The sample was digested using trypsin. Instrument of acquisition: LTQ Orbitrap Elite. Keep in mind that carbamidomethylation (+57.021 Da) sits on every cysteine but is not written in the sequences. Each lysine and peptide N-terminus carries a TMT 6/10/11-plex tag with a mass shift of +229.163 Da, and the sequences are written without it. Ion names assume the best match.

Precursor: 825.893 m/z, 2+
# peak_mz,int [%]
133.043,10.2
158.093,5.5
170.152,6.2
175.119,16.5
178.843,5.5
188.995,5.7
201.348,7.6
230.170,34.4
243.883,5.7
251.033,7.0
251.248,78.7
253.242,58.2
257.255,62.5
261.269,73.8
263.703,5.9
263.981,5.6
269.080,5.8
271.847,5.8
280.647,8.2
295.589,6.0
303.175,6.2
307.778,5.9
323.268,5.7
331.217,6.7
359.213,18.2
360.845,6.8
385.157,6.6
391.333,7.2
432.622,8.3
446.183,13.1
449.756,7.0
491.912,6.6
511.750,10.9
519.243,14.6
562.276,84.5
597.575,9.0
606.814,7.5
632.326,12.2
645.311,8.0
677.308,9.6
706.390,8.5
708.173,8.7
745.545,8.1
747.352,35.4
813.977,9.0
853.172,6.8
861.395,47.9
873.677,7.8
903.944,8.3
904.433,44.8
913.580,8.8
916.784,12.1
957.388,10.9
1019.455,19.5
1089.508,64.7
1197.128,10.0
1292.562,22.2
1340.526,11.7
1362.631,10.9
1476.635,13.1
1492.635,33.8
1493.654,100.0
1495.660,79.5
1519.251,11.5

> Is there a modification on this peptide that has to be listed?
The answer is no.

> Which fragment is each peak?
C(cam) immonium (133.043); y1-NH3 (158.093); y1 (175.119); whole tag (230.170); y3 (303.175); a1 (331.217); b1 (359.213); y4-NH3 (446.183); b2 (519.243); y5 (562.276); b3 (632.326); y6 (677.308); b4 (747.352); b5 (861.395); y8 (904.433); y9 (1019.455); b7 (1089.508); y11 (1292.562)

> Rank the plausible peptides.
ECLDNIDVCAGR [0.99]

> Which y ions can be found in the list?
y1, y3, y5, y6, y8, y9 and y11.